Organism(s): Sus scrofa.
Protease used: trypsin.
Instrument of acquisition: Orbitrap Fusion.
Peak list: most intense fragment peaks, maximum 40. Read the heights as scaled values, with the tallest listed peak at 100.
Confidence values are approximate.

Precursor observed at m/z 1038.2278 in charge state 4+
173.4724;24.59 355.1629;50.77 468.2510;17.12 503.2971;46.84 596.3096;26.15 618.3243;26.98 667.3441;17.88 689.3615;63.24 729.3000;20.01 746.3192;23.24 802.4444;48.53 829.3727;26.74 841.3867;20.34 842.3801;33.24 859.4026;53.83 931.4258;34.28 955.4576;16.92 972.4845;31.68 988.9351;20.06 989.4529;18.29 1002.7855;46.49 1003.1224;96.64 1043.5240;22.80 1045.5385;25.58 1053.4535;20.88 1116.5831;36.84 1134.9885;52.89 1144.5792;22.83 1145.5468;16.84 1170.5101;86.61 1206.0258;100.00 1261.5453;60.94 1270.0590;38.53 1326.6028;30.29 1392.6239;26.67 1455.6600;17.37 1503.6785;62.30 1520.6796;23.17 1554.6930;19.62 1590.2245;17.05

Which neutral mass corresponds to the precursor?
With 1.00728 as the proton mass, (m/z − 1.00728) × 4 = 4148.882 Da.

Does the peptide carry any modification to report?
Yes. Modification list: carboxymethylation on C2 and carboxymethylation on C26.

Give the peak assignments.
355.1629 is internal PEQ | 468.2510 is internal PEQL | 503.2971 is y4 | 596.3096 is internal PEQLQ | 618.3243 is y5 | 667.3441 is internal PEQLQA | 689.3615 is y6 | 746.3192 is b7 | 802.4444 is y7 | 829.3727 is y14++ | 841.3867 is b8-H2O | 842.3801 is b8-NH3 | 859.4026 is b8 | 931.4258 is y16++ | 955.4576 is b9-NH3 | 972.4845 is b9 | 988.9351 is y17++ | 1002.7855 is y26+++ | 1003.1224 is y26+++ 13C | 1043.5240 is b10 | 1045.5385 is y9 | 1053.4535 is y18++ | 1116.5831 is y10 | 1134.9885 is y19++ | 1144.5792 is b11 | 1170.5101 is y20++ | 1206.0258 is y21++ | 1261.5453 is y22-NH3++ | 1270.0590 is y22++ | 1326.6028 is y23++ | 1392.6239 is y12 | 1503.6785 is y26++ | 1520.6796 is y13

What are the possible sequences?
AC[Carboxymethyl]LQNSAIIATPEQLQAAYEDGFHQC[Carboxymethyl]DAGWLADQTVR - 0.99